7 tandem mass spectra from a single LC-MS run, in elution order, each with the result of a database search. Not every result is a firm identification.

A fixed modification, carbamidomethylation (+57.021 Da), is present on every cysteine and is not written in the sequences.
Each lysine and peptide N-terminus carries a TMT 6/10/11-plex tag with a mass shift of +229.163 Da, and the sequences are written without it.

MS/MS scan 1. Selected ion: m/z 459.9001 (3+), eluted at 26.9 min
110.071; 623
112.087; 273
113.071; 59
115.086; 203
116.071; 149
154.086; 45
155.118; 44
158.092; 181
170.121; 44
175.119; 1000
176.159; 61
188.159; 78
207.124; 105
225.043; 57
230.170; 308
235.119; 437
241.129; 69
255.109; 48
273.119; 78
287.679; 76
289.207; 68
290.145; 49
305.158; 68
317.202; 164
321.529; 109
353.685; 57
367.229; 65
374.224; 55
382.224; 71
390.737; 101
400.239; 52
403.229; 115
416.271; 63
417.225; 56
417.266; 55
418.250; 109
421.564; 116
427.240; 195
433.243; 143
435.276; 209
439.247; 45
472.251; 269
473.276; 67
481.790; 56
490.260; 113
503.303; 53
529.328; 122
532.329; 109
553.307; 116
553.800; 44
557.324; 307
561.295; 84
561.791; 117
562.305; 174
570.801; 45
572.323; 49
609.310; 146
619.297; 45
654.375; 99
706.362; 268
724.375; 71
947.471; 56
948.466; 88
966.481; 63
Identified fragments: 110.07 (imm. H), 112.09 (imm. R-17), 158.09 (y1-17), 175.12 (y1), 207.12 (int PH-28), 230.17 (cleaved tag), 235.12 (int PH), 273.12 (y2-17), 287.68 (b3(2+)), 289.21 (a1), 290.15 (y2), 305.16 (y5-98(2+)), 317.20 (b1), 353.69 (y6-98(2+)), 400.24 (b2-18), 403.23 (y3), 418.25 (b2), 427.24 (prec-98(3+)), 439.25 (b6-98(2+)), 472.25 (y4-98), 557.32 (b3-17), 609.31 (y5-98), 654.38 (b4-17), 706.36 (y6-98)
Potential peptides:
1. STRPHS(+79.97)LDR [near certain, 99%]
Modified residues: phosphorylation on S6
Chemical formula: C51[13C]4H94N18[15N]O20P
Precursor neutral mass: 1376.678 Da
Order not shown by the fragments: P4-S6

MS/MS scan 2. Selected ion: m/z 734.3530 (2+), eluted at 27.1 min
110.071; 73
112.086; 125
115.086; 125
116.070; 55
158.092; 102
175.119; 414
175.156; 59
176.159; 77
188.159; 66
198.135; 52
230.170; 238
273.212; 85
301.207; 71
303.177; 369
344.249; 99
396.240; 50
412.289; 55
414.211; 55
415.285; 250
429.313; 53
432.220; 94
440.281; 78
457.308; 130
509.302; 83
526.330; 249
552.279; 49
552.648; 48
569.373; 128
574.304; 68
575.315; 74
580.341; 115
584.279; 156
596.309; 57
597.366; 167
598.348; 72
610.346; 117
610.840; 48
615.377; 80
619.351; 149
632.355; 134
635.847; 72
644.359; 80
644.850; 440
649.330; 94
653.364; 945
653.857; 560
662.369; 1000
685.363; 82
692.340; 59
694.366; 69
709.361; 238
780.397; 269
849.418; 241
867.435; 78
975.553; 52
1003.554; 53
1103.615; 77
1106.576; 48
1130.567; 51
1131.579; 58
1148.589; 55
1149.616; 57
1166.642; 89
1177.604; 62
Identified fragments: 112.09 (imm. R-17), 158.09 (y1-17), 175.12 (y1), 230.17 (cleaved tag), 273.21 (a1), 301.21 (b1), 303.18 (y3), 396.24 (b6-98(2+)), 414.21 (y4-18), 429.31 (a2), 432.22 (y4), 440.28 (b2-17), 457.31 (b2), 526.33 (b3-98), 596.31 (a3), 597.37 (b4-98), 685.36 (prec-98(2+)), 709.36 (y7-64), 780.40 (y8-64)
Potential peptides:
1. ARS(+79.97)APPM(+15.99)EGAR [near certain, 99%]
Modified residues: phosphorylation on S3 and oxidation on M7
Chemical formula: C54[13C]4H100N18[15N]O21PS
Precursor neutral mass: 1466.691 Da
Order not shown by the fragments: S3-M7, G9-A10

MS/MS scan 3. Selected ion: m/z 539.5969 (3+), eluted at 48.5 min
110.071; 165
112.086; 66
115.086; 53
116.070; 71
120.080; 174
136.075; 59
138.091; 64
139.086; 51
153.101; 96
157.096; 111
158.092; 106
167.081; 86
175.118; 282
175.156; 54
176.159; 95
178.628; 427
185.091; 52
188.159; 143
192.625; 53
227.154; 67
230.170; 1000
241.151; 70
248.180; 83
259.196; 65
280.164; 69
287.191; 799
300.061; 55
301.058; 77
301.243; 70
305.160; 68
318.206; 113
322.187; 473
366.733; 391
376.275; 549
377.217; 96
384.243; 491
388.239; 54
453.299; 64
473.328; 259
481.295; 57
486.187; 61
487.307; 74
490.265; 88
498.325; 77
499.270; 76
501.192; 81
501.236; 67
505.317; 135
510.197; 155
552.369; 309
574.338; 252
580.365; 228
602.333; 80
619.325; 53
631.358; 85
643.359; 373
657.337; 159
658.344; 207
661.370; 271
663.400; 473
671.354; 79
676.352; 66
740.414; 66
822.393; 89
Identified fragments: 230.17 (cleaved tag), 259.20 (a1), 287.19 (b1), 376.28 (y1), 384.24 (b2), 453.30 (a3), 481.30 (b3), 487.31 (y2-18), 505.32 (y2), 552.37 (a4), 574.34 (y3-98), 580.37 (b4), 661.37 (y4-98), 663.40 (b5-98)
Potential peptides:
1. GPPVT(+79.97)PSS(+79.97)EK [likely, 80%]
2. GPPVT(+79.97)PS(+79.97)SEK [long shot, 20%]
Precursor neutral mass: 1615.769 Da

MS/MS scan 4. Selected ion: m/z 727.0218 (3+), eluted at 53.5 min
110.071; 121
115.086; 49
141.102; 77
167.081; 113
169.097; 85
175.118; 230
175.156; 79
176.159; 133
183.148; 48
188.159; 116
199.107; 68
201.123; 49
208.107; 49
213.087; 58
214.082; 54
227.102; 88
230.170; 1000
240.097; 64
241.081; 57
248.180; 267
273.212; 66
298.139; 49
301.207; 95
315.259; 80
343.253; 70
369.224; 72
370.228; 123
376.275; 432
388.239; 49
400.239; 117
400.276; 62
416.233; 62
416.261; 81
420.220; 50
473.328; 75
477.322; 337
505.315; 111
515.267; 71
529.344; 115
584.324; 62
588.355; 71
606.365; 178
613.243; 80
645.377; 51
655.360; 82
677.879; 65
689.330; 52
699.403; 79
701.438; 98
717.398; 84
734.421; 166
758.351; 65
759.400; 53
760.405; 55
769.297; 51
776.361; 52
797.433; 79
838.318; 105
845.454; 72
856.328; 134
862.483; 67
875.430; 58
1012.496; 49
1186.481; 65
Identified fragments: 230.17 (cleaved tag), 376.28 (y1), 400.24 (b2-98), 477.32 (y2), 515.27 (b3-98), 588.36 (y3-18), 606.37 (y3), 613.24 (b3), 689.33 (b5-98), 717.40 (y4-17), 734.42 (y4), 769.30 (b5-18), 776.36 (b6-98), 845.45 (y5-17), 856.33 (b6-18), 862.48 (y5), 875.43 (b7-98), 1186.48 (b10-18)
Potential peptides:
1. ST(+79.97)DSSSVSGSLQQETK [toss-up, 60%]
2. S(+79.97)TDSSSVSGSLQQETK [long shot, 35%]
Precursor neutral mass: 2178.044 Da

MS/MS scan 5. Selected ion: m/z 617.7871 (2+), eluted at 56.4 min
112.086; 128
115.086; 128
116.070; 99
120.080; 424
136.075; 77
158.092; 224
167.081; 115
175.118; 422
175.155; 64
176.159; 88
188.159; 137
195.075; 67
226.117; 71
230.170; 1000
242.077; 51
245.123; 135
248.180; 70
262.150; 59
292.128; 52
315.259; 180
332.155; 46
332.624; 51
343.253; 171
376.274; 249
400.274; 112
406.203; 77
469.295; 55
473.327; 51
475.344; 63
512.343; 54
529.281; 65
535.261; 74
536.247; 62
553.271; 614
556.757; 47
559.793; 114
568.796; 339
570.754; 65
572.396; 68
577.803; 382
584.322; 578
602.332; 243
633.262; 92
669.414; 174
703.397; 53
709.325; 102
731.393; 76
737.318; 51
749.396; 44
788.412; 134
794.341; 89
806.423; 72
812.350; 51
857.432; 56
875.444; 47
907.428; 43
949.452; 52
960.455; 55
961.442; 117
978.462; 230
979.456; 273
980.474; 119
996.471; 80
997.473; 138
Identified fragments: 112.09 (imm. R-17), 120.08 (imm. F), 158.09 (y1-17), 175.12 (y1), 230.17 (cleaved tag), 245.12 (y2-17), 262.15 (y2), 315.26 (a1), 343.25 (b1), 400.27 (b2), 469.30 (b3-18), 535.26 (y5-98), 568.80 (prec-98(2+)), 584.32 (b4-18), 602.33 (b4), 731.39 (b5-18), 737.32 (y7-98), 749.40 (b5), 788.41 (b6-18), 794.34 (y8-98), 806.42 (b6), 875.44 (b7-98)
Potential peptides:
1. LGSDFGS(+79.97)SR [very likely, 90%]
Modified residues: phosphorylation on S7
Chemical formula: C46[13C]4H81N13[15N]O20P
Precursor neutral mass: 1233.560 Da
Order not shown by the fragments: S3-D4

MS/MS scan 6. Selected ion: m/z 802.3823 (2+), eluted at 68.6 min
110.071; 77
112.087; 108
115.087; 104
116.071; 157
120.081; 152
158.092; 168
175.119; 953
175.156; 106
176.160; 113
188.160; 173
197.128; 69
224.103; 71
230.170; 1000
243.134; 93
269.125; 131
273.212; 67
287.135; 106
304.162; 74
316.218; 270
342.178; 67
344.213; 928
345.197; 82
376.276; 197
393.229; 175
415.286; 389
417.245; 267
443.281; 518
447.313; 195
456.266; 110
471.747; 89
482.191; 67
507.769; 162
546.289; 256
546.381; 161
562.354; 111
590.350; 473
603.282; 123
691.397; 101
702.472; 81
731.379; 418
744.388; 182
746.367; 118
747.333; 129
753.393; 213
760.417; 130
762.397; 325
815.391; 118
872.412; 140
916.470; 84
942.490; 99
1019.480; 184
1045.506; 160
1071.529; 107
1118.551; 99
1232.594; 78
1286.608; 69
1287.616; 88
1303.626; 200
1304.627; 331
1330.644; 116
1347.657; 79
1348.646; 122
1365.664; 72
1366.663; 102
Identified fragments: 112.09 (imm. R-17), 120.08 (imm. F), 158.09 (y1-17), 175.12 (y1), 230.17 (cleaved tag), 243.13 (int EL), 287.14 (y2-17), 304.16 (y2), 316.22 (a1), 344.21 (b1), 415.29 (a2), 417.25 (y3), 443.28 (b2), 546.29 (y4), 562.35 (a3), 590.35 (b3), 691.40 (b4), 746.37 (y6), 753.39 (prec-98(2+)), 760.42 (b5-98), 815.39 (y7-98)
Potential peptides:
1. NVFTS(+79.97)AEELER [near certain, 99%]
Modified residues: phosphorylation on S5
Chemical formula: C63[13C]4H108N16[15N]O26P
Precursor neutral mass: 1602.750 Da
Order not shown by the fragments: A6-E7

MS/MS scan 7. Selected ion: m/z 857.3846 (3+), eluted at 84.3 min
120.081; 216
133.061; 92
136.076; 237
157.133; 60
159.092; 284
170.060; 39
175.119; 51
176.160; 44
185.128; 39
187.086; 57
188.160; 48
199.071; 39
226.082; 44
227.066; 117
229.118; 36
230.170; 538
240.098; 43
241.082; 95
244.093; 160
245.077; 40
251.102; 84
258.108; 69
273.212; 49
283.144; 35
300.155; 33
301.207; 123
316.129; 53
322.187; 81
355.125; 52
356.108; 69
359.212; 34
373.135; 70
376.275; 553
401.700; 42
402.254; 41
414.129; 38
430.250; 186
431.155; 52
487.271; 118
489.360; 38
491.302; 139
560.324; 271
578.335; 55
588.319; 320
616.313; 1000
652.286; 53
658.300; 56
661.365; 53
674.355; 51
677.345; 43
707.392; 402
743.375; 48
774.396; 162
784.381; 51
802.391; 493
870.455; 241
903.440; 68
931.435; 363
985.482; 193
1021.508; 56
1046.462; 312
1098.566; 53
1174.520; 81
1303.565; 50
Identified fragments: 120.08 (imm. F), 136.08 (imm. Y), 157.13 (int AL-28), 159.09 (imm. W), 185.13 (int AL), 227.07 (int ED-18), 229.12 (int LD), 230.17 (cleaved tag), 240.10 (int QE-18), 244.09 (int DQ), 245.08 (int ED), 258.11 (int QE), 273.21 (a1), 300.16 (int ALD), 301.21 (b1), 316.13 (int EW), 355.13 (int EDQ-18), 373.14 (int EDQ), 376.28 (y1), 402.25 (a2), 430.25 (b2), 431.16 (int WED), 487.27 (b3), 491.30 (y2), 560.32 (y3-98), 588.32 (a4), 616.31 (b4), 658.30 (y3), 707.39 (y4-98), 774.40 (a5), 784.38 (b5-18), 802.39 (b5), 870.46 (y5-98), 903.44 (a6), 931.44 (b6), 985.48 (y6-98), 1046.46 (b7), 1098.57 (y7-98), 1174.52 (b8), 1303.57 (b9)
Potential peptides:
1. AEGEWEDQEALDYFS(+79.97)DK [near certain, 99%]
Modified residues: phosphorylation on S15
Chemical formula: C105[13C]8H163N22[15N]2O42P
Precursor neutral mass: 2569.132 Da
Order not shown by the fragments: A10-F14

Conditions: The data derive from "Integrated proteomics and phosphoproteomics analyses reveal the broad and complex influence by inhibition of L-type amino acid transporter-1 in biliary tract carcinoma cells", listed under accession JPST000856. The sample derives from Homo sapiens. Sample conditions: strain: KKU-213; material: biliary tract cancer cells; extract: IMAC phosphopeptide enrichment. The peptides come from proteins digested with trypsin. Instrument = Q Exactive.